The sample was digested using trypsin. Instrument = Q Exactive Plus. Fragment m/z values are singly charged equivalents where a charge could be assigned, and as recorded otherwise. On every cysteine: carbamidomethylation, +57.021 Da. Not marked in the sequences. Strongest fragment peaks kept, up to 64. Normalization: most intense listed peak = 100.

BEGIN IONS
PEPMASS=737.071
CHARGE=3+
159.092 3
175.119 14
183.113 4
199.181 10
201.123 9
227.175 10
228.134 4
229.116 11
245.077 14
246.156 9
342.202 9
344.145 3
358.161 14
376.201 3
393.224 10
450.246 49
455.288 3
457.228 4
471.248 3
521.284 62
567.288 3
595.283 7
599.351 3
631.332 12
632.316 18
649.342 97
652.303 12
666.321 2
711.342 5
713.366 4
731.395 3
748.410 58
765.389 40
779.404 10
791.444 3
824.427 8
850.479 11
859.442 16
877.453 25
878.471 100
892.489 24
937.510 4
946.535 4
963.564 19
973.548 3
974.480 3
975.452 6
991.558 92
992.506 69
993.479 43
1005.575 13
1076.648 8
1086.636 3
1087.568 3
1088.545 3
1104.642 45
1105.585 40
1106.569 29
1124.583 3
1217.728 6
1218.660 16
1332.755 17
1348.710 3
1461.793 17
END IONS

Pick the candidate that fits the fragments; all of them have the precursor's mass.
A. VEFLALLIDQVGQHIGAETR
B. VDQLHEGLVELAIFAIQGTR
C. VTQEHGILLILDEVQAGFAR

Choose C, VTQEHGILLILDEVQAGFAR. Matches (b and y ions) = 2 for A, 2 for B and 19 for C.

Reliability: 99%
Peak labels: b8 878.471, y6 649.342, b9 991.558, y5 521.284, y7 748.410, y4 450.246, b10 1104.642, b7 765.389, y8 877.453, a9 963.564, y6-17 632.316, b12 1332.755, b13 1461.793, y8-18 859.442, y1 175.119, int DE 245.077, int LDE 358.161, b6 652.303, a8 850.479, y3 393.224, int IL-28 199.181, int IL 227.175, int ILD 342.202, y2 246.156, b2 201.123, a10 1076.648, b5 595.283, y9-17 975.452, b11 1217.728, int LDEV 457.228, int VQ 228.134, b2-18 183.113, b13^2 731.395, y10-17 1088.545, int DEV 344.145, a5 567.288, int ILDE 471.248, y3-17 376.201, b10-18 1086.636, int LILD 455.288, b9-18 973.548